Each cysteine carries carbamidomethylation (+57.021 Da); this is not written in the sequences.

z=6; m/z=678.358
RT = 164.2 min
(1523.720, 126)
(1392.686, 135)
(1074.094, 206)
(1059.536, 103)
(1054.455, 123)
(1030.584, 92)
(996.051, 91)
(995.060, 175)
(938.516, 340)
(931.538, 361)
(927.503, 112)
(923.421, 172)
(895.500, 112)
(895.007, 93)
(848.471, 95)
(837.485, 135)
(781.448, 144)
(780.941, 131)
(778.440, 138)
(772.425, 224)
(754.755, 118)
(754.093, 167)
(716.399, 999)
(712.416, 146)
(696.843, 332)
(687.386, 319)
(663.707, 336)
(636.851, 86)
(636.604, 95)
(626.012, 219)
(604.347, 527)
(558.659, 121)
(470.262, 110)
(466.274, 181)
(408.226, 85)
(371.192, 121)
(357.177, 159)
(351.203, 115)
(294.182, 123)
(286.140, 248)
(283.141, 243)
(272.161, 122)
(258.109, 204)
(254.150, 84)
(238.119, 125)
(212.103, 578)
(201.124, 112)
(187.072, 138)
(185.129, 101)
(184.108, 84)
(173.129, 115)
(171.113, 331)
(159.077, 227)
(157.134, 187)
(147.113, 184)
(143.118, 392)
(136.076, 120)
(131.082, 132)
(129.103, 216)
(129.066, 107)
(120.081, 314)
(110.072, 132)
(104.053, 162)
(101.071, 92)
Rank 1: VADALTNAVAHVDDMPNALSALSDLHAHKLRVDPVNFK - 0.99
PTMs: none | Chemical formula: C178H286N52O55S | Calculated monoisotopic mass: 4064.0902 Da | Share of listed intensity explained: 81% | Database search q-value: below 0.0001 | From protein: Hemoglobin subunit alpha (HBA1, P69905) | Observed mass: 4064.104 Da
Assignments:
104.05,imm. M
110.07,imm. H
120.08,imm. F
129.10,y1-H2O
131.08,internal-SA-CO
143.12,a2
147.11,y1
157.13,internal-AL-CO
159.08,internal-SA
171.11,b2
173.13,internal-LS-CO
184.11,internal-PN-CO
185.13,internal-AL
187.07,internal-AD
201.12,internal-LS
212.10,internal-PN
254.15,y4^2+
258.11,internal-ADA
272.16,internal-ALS
283.14,internal-PNA
286.14,b3
294.18,y2
357.18,b4
371.19,internal-ADAL
408.23,y3
470.26,b5
558.66,y14^3+
604.35,y5
626.01,y16^3+
663.71,y17^3+
687.39,y18^3+
696.84,b14^2+
712.42,y12^2+
716.40,y19^3+
754.09,y20^3+
772.43,y13-NH3^2+
780.94,y13^2+
781.45,y13^2+ iso1
837.49,y14^2+
895.01,y15^2+
938.52,y16^2+
995.06,y17^2+
1030.58,y18^2+
1074.09,y19^2+
1392.69,b14
1523.72,b15

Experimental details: The sample comes from Homo sapiens. Non-targeted proteomics of post-mortem brain tissue from Parkinson's disease patients with a GBA1 mutation, idiopathic Parkinson's disease patients and matched controls. The study asks how protein levels and pathways differ between these groups across five brain regions. Digestion was done with trypsin. Precursors were fragmented using HCD; instrument: Q Exactive HF.